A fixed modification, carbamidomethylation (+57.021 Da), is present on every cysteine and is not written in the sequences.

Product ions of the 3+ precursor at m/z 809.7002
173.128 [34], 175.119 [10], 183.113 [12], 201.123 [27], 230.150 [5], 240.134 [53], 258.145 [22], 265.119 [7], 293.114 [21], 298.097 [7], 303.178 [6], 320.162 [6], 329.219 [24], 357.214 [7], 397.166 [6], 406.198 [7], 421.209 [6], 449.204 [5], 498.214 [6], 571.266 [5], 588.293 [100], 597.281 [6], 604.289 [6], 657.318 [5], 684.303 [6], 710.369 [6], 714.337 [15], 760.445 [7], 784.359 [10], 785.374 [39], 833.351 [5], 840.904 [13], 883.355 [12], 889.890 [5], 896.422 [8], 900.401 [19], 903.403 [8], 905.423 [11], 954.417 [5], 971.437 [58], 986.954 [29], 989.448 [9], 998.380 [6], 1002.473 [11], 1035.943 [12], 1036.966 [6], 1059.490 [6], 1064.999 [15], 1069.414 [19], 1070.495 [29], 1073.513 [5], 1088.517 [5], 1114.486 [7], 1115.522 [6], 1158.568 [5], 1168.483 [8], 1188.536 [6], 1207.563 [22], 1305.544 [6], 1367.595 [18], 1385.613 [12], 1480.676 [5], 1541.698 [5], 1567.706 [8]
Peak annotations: a2 at 173.128 | y1 at 175.119 | b2-H2O at 183.113 | b2 at 201.123 | a3 at 230.150 | b3-H2O at 240.134 | b3 at 258.145 | int YE-CO at 265.119 | int YE at 293.114 | int CH at 298.097 | y2 at 303.178 | int GVY at 320.162 | a4 at 329.219 | b4 at 357.214 | int CHV at 397.166 | int YEL at 406.198 | int TGVY at 421.209 | int GVYE at 449.204 | int SLCH at 498.214 | y5-NH3 at 571.266 | y5 at 588.293 | y12-H3PO4^2 at 604.289 | y6-H3PO4 at 657.318 | y13-H3PO4^2 at 684.303 | y7-H3PO4 at 714.337 | y15-H3PO4^2 at 784.359 | y8-H3PO4 at 785.374 | y15^2 at 833.351 | y16-H3PO4^2 at 840.904 | y8 at 883.355 | y16^2 at 889.890 | y9-H3PO4 at 900.401 | y17-H3PO4^2 at 905.423 | y17^2 at 954.417 | y10-H3PO4 at 971.437 | y18-H3PO4^2 at 986.954 | y9 at 998.380 | y18^2 at 1035.943 | y20-H3PO4^2 at 1064.999 | y10 at 1069.414 | y21-H3PO4^2 at 1115.522 | y11 at 1168.483 | y12-H3PO4 at 1207.563 | y12 at 1305.544 | y13-H3PO4 at 1367.595 | y14-H3PO4 at 1480.676 | y15-H3PO4 at 1567.706
Potential peptides:
1. VTGVYELSLCHVADAGS[+79.9663]PGMQR, probability 0.99
Mods: phosphorylation on S17; Elemental formula: C99H160N29O36PS2; Mass error: +1.1 ppm; Bonds covered: 14 of 21; Organism: Mus musculus

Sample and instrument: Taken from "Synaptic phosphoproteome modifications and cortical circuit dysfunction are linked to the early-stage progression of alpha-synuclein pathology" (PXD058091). Organism: Mus musculus. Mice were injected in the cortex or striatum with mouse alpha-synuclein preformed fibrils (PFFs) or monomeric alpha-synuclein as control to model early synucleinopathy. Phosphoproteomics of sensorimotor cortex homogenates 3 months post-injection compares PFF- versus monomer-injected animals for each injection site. Experimental condition: strain: C57; material: sensorimotor cortex homogenate; treatment: alpha-synuclein preformed fibrils; time: 3 months post-injection; extract: phosphopeptide enrichment (PolyMAC). Digested with trypsin. Note that the data were acquired on Orbitrap Fusion Lumos with HCD fragmentation.